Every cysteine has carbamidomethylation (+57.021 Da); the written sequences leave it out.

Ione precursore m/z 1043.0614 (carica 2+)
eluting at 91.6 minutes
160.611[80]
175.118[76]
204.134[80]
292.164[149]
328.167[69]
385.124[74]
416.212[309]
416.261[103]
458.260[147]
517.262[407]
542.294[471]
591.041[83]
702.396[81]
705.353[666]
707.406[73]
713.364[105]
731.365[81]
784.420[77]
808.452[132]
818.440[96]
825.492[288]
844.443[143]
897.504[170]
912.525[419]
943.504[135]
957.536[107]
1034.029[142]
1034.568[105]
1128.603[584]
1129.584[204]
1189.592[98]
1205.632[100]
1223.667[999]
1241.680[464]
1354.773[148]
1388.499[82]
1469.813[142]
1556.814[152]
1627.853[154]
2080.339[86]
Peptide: SLKEASDIISESPQALQLR - 0.99
Modifications: none
Formula: C89H153N25O32
Calculated mass: 2084.1113 Da
Protein match: Band 7 domain-containing protein (NEMVEDRAFT_v1g164373, A7RZ15)
Residues: 232-250
Protein's organism: Nematostella vectensis
Fragment annotation: y1 at 175.118; y3 at 416.261; y7 at 825.492; y8 at 912.525; y10 at 1128.603; y11 at 1241.680; y12 at 1354.773; y13 at 1469.813; y14 at 1556.814; y15 at 1627.853; b4 at 458.260; b7 at 731.365; b8 at 844.443; b9 at 957.536; y7-17 at 808.452; y11-18 at 1223.667; precursor-17^2 at 1034.568; int KEAS at 416.212

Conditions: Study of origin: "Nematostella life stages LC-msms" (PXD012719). Taxon: Nematostella vectensis. Proteins were cut into peptides with trypsin. For these measurements the instrument was Q Exactive and fragmentation was done by HCD.